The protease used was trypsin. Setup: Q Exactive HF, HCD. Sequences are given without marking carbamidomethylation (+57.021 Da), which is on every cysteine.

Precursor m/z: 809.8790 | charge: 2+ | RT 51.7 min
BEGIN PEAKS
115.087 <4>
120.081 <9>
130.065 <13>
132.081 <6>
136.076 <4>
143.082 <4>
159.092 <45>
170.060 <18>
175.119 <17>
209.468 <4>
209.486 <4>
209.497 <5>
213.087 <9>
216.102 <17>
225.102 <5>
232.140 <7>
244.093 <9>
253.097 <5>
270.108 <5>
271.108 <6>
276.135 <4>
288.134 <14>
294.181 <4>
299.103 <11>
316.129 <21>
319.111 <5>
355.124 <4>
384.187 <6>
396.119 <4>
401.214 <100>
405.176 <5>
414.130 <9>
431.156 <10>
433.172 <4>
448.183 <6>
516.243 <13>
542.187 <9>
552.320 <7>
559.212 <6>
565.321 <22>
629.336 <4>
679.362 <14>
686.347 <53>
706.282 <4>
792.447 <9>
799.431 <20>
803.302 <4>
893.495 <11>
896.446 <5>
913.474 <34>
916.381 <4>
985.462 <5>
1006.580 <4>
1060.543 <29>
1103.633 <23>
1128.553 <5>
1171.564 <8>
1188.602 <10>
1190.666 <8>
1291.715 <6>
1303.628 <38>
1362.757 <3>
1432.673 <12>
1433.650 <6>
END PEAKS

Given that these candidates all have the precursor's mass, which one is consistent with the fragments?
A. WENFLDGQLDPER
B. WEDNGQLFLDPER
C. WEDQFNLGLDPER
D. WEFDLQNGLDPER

Choice C, WEDQFNLGLDPER. b and y ions matched in the spectrum: 7 for A, 9 for B, 14 for C and 8 for D.

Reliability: 99%
What each peak is: y1+ = 175.119, y3+ = 401.214, y4+ = 516.243, y6+ = 686.347, y7+ = 799.431, y8+ = 913.474, y9+ = 1060.543, y10+ = 1188.602, y11+ = 1303.628, y12+ = 1432.673, b2+ = 316.129, b3+ = 431.156, b4+ = 559.212, b5+ = 706.282, y3-NH3+ = 384.187, y8-NH3+ = 896.446, b4-NH3+ = 542.187, b6-NH3+ = 803.302, b7-NH3+ = 916.381, a2+ = 288.134, internal-DP = 213.087, internal-DQ = 244.093, internal-QF = 276.135, imm F = 120.081, imm W = 159.092
Probably mixed in: AAPDGYTLGFAATSPLTLNPHVGR [z=3] - b2+ = 143.082, y2+ = 232.140, y5+ = 565.321, y6+ = 679.362, y7+ = 792.447, y8+ = 893.495, y9+ = 1006.580, y10+ = 1103.633, y11+ = 1190.666, y12+ = 1291.715, y13+ = 1362.757